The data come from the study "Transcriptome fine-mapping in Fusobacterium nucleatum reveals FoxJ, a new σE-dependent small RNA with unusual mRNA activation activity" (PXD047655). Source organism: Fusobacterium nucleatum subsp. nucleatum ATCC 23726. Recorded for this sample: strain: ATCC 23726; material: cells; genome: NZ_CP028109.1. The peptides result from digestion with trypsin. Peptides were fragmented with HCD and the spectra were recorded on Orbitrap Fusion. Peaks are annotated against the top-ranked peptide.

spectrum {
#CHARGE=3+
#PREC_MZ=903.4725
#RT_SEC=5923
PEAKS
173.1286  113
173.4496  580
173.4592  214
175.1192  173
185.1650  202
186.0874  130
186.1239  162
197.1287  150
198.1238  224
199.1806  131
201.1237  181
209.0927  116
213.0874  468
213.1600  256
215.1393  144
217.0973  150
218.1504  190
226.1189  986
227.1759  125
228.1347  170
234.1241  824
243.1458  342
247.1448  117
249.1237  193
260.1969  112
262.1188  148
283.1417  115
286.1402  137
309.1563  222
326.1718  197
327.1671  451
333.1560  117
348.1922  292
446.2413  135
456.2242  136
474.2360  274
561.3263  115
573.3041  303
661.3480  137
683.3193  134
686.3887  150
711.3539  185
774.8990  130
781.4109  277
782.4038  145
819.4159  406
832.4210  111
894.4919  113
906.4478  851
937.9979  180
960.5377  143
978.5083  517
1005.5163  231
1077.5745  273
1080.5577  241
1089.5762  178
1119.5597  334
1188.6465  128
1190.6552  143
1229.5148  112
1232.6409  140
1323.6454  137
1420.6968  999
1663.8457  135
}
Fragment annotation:
  218.15 y2
  561.33 y5
  781.41 y7
  894.49 y8
  1080.56 y10
  1323.65 y13
  1420.70 y14
  774.90 y15^2
  938.00 y18^2
  262.12 b2
  201.12 y2-NH3
  234.12 a2
  226.12 internal PGA
  309.16 internal PQT-H2O
  327.17 internal PQT
  348.19 internal TFV
  474.24 internal FPQT
  573.30 internal PQTFV
  686.39 internal PQTFVI
Leading candidate: NFPQTFVIVNKPGADGEIGYTELAK, 90%
Modified residues: none | Calculated mass: 2707.3857 Da | Precursor error: +3.7 ppm | Explained intensity: 40% | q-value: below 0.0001 | Protein match: Recombinase RecA (HMPREF0397_1072, D5RCY7) | Species: Fusobacterium nucleatum | Residues whose order the peaks leave open: N1-F2, P3-V7, I8-N10, G13-D15, G16-E17, G19-Y20, T21-L23, A24-K25